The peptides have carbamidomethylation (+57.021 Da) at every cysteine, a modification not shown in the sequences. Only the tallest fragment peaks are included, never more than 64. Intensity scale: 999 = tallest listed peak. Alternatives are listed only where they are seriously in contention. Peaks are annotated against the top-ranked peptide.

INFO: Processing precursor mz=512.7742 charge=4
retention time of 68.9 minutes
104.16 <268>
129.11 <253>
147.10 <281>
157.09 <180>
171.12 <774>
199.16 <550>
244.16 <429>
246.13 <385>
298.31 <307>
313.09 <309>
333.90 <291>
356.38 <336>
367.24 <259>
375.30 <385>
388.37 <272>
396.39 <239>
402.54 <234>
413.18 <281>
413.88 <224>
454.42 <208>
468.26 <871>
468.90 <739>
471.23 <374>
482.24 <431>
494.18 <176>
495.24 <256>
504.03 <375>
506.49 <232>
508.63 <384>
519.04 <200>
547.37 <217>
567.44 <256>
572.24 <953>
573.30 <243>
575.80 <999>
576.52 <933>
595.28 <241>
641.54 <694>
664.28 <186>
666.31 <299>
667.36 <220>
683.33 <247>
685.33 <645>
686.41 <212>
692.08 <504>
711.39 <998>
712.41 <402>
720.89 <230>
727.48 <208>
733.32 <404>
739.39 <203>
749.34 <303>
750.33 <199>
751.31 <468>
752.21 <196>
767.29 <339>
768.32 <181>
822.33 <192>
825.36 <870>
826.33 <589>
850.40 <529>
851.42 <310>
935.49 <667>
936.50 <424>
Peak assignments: y1 +K at 147.10 | y2 +P at 244.16 | y4 +PL at 454.42 | y6 +ER at 739.39 | y8 +PV at 935.49 | y9++ +T at 519.04 | y10++ +G at 547.37 | y11++ +G at 575.80 | y12++ +M at 641.54 | y13++ +T at 692.08 | y14++ +A at 727.48 | b4 at 482.24 | b5 +L at 595.28 | b5++ at 298.31 | b6 +A at 666.31 | b6++ at 333.90 | b7 +T at 767.29 | y1-H2O at 129.11 | a2 at 246.13 | precursor-H2O++++ at 508.63 | M immonium at 104.16 | b7 isotope at 768.32 | y8 isotope at 936.50
Assignment: CLAHLATMGGTPVERPLPK (confidence 0.99)
PTMs: only the fixed ones
Calculated monoisotopic mass: 2047.0707 Da
Cleavages seen: 12 of 18
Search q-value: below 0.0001
From protein: E3 ubiquitin-protein ligase RNF213 (Rnf213, E9Q555)
Order not fixed by the main ion series: C1-H4, P12-V13, E14-R15, P16-L17

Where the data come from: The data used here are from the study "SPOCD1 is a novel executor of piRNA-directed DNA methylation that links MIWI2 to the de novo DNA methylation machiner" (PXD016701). Source organism: Mus musculus. The study asks how the piRNA-guided protein MIWI2 directs de novo DNA methylation of young transposable elements in male foetal germ cells. Anti-HA affinity purifications from foetal testes of mice carrying HA-tagged SPOCD1 were compared with the same purification from wild-type testes to find SPOCD1-associated proteins, with lysates treated with benzonase. The sample: material: foetal testis; time: embryonic day 16.5; genotype: wild type; treatment: benzonase; extract: anti-HA immunoprecipitation. Digestion enzyme: trypsin. MS/MS on Orbitrap Fusion Lumos, fragmentation by HCD. Fragment m/z values are accurate only to about 0.5.